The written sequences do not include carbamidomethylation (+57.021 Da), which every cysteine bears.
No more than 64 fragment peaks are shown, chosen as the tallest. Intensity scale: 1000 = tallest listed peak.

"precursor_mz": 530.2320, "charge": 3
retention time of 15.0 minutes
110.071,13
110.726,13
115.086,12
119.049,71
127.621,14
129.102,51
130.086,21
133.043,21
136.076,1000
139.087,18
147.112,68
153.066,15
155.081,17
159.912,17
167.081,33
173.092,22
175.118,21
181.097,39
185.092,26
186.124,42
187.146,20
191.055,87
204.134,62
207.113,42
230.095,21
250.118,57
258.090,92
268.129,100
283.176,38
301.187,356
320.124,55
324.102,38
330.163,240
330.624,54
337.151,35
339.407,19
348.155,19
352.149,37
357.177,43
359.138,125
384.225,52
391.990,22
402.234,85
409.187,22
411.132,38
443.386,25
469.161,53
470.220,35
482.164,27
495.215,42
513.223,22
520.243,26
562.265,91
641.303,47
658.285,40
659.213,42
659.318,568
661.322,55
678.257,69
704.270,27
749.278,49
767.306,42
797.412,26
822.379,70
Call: YCSPSTAYPCTPGK
Assignment confidence: secure, 99%
Modifications: only the fixed ones
Formula: C68H101N17O23S2
Theoretical neutral mass: 1587.6698 Da
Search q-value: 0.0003
Protein match: Endochitinase At2g43620 (At2g43620, O22841)
Measured neutral mass: 1587.674 Da
Labelled peaks: y1-H2O at 129.102, y1-NH3 at 130.086, imm C(cam) at 133.043, imm Y at 136.076, y1 at 147.112, int. PG at 155.081, int. SP-H2O at 167.081, int. TA at 173.092, int. SP at 185.092, y2-H2O at 186.124, y2 at 204.134, int. PC-CO at 230.095, int. PC at 258.090, y3-H2O at 283.176, y3 at 301.187, b2 at 324.102, y6++ at 330.163, int. PSTA at 357.177, int. PCT at 359.138, y4-H2O at 384.225, y4 at 402.234, b3 at 411.132, int. PSTAY at 520.243, y5 at 562.265, y6-H2O at 641.303, y6 at 659.318, b6-H2O at 678.257, b7 at 767.306, y7 at 822.379

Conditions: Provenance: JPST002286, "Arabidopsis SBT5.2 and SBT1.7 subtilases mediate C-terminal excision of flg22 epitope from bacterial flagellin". Sample details: organism: Arabidopsis thaliana; strain: Columbia; material: native 2D gel piece of submerged culture medium; genotype: wild type; medium: B5 liquid medium with 1% sucrose; extract: in-gel Lys-C/trypsin digest. Protease used: trypsin. MS instrument: Q Exactive | fragmentation: HCD.